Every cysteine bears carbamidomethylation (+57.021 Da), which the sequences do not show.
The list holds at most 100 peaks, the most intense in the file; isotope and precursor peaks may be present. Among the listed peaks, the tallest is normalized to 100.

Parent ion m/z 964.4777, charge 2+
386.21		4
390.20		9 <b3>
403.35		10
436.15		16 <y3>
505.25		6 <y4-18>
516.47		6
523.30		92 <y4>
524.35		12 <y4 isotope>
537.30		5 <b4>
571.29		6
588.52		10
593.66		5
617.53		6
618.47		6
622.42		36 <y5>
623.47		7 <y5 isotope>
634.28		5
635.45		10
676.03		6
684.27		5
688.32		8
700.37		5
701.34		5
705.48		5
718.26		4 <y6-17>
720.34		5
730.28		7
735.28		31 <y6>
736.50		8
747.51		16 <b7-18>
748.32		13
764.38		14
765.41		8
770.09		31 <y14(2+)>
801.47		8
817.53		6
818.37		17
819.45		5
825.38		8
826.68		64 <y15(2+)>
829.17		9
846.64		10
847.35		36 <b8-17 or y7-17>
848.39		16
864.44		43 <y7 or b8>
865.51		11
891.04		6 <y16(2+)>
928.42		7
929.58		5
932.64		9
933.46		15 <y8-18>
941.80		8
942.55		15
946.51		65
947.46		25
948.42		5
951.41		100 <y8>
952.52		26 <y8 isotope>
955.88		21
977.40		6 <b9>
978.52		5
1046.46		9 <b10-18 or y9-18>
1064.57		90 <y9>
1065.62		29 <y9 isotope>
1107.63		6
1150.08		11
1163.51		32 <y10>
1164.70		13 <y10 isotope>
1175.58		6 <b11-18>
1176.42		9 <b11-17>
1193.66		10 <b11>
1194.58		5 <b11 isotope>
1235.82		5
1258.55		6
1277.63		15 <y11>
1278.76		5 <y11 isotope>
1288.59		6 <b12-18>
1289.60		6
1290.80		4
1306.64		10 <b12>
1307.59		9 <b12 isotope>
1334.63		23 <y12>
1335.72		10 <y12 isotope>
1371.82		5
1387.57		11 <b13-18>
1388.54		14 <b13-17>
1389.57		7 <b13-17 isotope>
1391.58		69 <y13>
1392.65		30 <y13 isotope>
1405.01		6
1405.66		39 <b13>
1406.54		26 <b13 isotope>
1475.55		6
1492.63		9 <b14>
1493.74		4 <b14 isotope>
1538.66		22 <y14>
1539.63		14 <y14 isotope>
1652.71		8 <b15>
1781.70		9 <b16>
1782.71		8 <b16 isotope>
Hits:
- FELFGGNVISELVSCEK (firm, 99%)
PTMs: only the fixed ones
Chemical formula: C86H134N20O28S
Monoisotopic mass: 1926.9397 Da
Mass error: +0.6 ppm
Intensity explained: 71%
Backbone bonds with an ion: 15 of 16
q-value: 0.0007
Protein: Hsp90 co-chaperone AHA1 (AHA1, Q12449)
Location: 261-277
Order taken from the database: S10-E11

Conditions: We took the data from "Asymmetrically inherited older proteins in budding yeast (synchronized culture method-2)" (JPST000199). Sample from Saccharomyces cerevisiae. The study seeks yeast proteins whose older copies are preferentially retained by mother cells at division, which may contribute to replicative aging. Virgin G1 cells were grown through one synchronized cycle while newly synthesized proteins were labelled with stable-isotope amino acids; mother and daughter cells were then separated and their proteomes analysed in three datasets, each fractionated. The sample: run type: fraction series; material: daughter cells; time: one synchronized cell cycle from virgin G1 cells; fraction: 3. Enzymatic digestion was performed using trypsin. Mass spectrometer used: LTQ Orbitrap. Expect fragment mass errors of up to 0.5 m/z.